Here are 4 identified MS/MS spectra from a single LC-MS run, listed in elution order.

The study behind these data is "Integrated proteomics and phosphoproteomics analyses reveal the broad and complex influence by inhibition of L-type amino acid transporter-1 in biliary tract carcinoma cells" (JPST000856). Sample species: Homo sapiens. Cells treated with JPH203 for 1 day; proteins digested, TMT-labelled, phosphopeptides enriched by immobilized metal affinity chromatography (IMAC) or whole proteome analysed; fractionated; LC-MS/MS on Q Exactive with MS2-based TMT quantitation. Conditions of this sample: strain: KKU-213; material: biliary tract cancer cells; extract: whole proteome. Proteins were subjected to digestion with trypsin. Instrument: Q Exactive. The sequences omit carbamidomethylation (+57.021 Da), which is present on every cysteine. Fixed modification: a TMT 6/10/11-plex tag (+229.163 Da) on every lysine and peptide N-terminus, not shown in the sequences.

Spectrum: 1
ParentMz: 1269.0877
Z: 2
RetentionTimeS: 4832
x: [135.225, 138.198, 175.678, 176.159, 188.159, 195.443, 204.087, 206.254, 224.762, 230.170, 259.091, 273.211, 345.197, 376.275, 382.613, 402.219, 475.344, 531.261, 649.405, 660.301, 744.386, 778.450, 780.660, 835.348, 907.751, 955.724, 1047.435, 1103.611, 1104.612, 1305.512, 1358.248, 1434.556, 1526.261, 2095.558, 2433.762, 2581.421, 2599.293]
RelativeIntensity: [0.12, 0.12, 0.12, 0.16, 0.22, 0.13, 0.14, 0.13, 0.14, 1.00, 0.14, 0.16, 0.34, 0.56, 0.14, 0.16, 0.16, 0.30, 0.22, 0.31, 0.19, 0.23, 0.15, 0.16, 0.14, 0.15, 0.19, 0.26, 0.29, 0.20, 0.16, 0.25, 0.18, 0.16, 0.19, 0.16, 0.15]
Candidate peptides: {"DGEEEEEEEEPLDESSVK": "99%"}
Theoretical neutral mass: 2536.1594 Da | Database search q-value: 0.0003
Peak identities: [(376.275, "y1"), (475.344, "y2"), (649.405, "y4"), (778.450, "y5"), (1103.611, "y8"), (345.197, "b1"), (402.219, "b2"), (531.261, "b3"), (660.301, "b4"), (1047.435, "b7"), (1305.512, "b9"), (1434.556, "b10"), (230.170, "intact tag"), (1104.612, "y8 13C")]

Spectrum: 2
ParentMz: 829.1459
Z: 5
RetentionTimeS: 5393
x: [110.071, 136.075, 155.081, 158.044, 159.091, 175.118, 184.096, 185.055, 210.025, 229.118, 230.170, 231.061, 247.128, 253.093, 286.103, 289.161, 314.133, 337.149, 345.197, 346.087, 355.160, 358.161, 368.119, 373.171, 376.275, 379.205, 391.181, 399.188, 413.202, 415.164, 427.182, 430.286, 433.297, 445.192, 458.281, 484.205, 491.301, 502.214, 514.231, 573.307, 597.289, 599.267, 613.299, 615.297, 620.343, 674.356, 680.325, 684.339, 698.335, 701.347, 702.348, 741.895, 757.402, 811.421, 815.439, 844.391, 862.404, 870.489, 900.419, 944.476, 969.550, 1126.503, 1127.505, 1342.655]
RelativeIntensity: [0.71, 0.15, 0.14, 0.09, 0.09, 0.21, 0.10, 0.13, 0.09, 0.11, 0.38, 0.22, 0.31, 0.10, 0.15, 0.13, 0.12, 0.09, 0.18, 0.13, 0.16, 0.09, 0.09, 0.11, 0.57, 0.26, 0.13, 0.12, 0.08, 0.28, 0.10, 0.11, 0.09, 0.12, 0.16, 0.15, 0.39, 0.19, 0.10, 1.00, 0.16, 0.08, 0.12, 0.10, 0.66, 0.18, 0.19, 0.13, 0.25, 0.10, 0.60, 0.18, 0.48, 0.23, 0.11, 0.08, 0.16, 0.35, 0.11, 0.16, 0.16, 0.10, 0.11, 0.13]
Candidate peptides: {"DLDEM(ox)DDDDDDDDVGDHDDDHPGMEVVLHEDK": "85%", "DLDEMDDDDDDDDVGDHDDDHPGM(ox)EVVLHEDK": "5%"}
The peaks do not settle the modification site.
Theoretical neutral mass: 4140.6850 Da | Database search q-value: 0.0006
Peak identities under the best match: [(376.275, "y1"), (491.301, "y2"), (620.343, "y3"), (757.402, "y4"), (379.205, "y4++"), (870.489, "y5"), (969.550, "y6"), (741.895, "y11++"), (345.197, "b1"), (458.281, "b2"), (573.307, "b3"), (702.348, "b4"), (684.339, "b4-H2O"), (430.286, "a2"), (674.356, "a4"), (155.081, "int. PG"), (229.118, "int. LD"), (231.061, "int. DD"), (253.093, "int. DH"), (346.087, "int. DDD"), (358.161, "int. LDE"), (368.119, "int. DHD"), (415.164, "int. PGME"), (514.231, "int. PGMEV"), (613.299, "int. PGMEVV"), (110.071, "imm H"), (230.170, "intact tag")]

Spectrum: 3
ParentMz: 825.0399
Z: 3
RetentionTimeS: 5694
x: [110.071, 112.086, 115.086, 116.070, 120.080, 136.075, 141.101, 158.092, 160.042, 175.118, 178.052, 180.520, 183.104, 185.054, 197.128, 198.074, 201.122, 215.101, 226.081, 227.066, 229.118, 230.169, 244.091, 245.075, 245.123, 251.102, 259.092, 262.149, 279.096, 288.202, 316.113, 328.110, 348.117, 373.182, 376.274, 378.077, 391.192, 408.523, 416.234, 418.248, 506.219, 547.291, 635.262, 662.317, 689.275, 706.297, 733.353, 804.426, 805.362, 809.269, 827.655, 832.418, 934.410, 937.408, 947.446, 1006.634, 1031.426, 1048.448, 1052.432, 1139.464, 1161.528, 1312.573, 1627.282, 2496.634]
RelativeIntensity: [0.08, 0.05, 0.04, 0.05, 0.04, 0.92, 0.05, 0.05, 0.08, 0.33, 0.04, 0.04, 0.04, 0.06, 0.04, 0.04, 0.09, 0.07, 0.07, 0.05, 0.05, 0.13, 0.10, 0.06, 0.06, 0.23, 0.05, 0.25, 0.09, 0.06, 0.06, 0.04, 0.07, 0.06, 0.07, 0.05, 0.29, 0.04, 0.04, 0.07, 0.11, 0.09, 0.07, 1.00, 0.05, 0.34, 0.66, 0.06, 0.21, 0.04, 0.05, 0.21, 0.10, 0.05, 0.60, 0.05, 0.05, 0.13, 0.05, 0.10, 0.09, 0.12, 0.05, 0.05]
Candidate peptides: {"STEDAVDYSDINEVAEDESR": "99%"}
Theoretical neutral mass: 2472.0979 Da | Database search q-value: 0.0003
Peak identities: [(175.118, "y1"), (262.149, "y2"), (391.192, "y3"), (506.219, "y4"), (635.262, "y5"), (706.297, "y6"), (805.362, "y7"), (934.410, "y8"), (1048.448, "y9"), (1161.528, "y10"), (418.248, "b2"), (547.291, "b3"), (662.317, "b4"), (733.353, "b5"), (832.418, "b6"), (947.446, "b7"), (1312.573, "b10"), (158.092, "y1-NH3"), (245.123, "y2-NH3"), (373.182, "y3-H2O"), (689.275, "y6-NH3"), (1031.426, "y9-NH3"), (804.426, "a6"), (201.122, "int. DI-CO"), (215.101, "int. VD"), (226.081, "int. NE-H2O"), (227.066, "int. ED-H2O"), (229.118, "int. DI"), (244.091, "int. NE"), (245.075, "int. ED"), (251.102, "int. YS"), (279.096, "int. DY"), (316.113, "int. EDA"), (112.086, "imm R-NH3"), (136.075, "imm Y"), (230.169, "intact tag")]

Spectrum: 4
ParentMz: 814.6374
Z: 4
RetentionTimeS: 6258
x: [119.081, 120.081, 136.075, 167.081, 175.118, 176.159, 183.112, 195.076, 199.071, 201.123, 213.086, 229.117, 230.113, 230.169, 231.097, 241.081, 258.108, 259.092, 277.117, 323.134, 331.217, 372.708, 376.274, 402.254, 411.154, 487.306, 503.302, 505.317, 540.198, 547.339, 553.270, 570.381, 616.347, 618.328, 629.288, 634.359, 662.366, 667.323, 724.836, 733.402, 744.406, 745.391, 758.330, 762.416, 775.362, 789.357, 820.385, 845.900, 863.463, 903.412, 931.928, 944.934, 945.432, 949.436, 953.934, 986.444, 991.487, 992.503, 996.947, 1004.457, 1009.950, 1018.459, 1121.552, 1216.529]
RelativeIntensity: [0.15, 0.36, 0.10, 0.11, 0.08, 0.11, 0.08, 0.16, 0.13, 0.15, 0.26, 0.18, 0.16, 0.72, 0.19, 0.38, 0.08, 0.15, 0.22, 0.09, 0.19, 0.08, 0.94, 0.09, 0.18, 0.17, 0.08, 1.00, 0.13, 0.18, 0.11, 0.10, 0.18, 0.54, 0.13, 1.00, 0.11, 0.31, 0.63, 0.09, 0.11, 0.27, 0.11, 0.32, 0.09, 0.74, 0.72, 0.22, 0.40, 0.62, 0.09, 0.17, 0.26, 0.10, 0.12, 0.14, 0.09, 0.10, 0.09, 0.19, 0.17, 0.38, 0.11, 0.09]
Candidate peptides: {"TATDSDERIDDEIDTEVEETQEEK": "99%"}
Theoretical neutral mass: 3254.5203 Da | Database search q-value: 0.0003
Peak identities: [(376.274, "y1"), (505.317, "y2"), (634.359, "y3"), (762.416, "y4"), (863.463, "y5"), (992.503, "y6"), (1121.552, "y7"), (331.217, "b1"), (402.254, "b2"), (503.302, "b3"), (618.328, "b4"), (820.385, "b6"), (949.436, "b7"), (553.270, "b8++"), (667.323, "b10++"), (724.836, "b11++"), (789.357, "b12++"), (845.900, "b13++"), (903.412, "b14++"), (953.934, "b15++"), (1018.459, "b16++"), (487.306, "y2-H2O"), (616.347, "y3-H2O"), (744.406, "y4-H2O"), (745.391, "y4-NH3"), (372.708, "y4-H2O++"), (944.934, "b15-H2O++"), (1009.950, "b16-NH3++"), (201.123, "int. ID-CO"), (213.086, "int. TE-H2O"), (229.117, "int. ID"), (230.113, "int. TQ"), (231.097, "int. TE"), (241.081, "int. EE-H2O"), (258.108, "int. QE"), (259.092, "int. EE"), (230.169, "intact tag"), (945.432, "b15-H2O++ 13C")]